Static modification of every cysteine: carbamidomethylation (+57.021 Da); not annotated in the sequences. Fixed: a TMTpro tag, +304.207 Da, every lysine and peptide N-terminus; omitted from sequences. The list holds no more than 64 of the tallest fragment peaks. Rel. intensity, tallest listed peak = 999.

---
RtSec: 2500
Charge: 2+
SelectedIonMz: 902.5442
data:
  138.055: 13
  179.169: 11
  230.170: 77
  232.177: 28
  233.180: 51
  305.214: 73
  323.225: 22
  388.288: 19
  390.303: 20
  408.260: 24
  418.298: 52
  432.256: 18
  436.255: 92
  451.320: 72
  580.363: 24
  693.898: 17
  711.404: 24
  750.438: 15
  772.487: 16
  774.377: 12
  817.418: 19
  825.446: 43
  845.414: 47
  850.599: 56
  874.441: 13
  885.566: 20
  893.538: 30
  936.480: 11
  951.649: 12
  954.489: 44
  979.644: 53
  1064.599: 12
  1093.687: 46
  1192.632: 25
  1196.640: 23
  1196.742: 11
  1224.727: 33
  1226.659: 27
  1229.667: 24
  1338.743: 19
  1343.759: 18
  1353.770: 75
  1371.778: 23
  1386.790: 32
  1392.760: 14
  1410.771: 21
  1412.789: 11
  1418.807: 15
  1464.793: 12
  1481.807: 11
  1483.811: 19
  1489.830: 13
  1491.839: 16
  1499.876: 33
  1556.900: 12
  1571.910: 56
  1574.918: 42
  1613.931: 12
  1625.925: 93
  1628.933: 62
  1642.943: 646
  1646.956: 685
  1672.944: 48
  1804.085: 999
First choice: LKENMEK, uncertain, 50% or IKENMEK, uncertain, 50%
Observed mass: 1803.074 Da
Ions assigned, assuming the first:
305.214	tag ion
390.303	a1
418.298	b1
451.320	y1
580.363	y2
693.898	y6^2+
711.404	y3
825.446	y4
850.599	b2
893.538	prec-H2O^2+
936.480	y5-H2O
951.649	a3
954.489	y5
979.644	b3
1093.687	b4
1224.727	b5
1353.770	b6
1386.790	y6
1804.085	prec

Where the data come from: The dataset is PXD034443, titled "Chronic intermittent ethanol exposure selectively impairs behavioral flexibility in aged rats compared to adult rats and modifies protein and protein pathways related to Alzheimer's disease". The sample was obtained from Rattus norvegicus. Conditions of this sample: material: hippocampus; time: aged (70 weeks old at start); tmt mix: ethanol gavage and water gavage rats; fraction: 10. The protease here was trypsin. Data acquired on Q Exactive HF.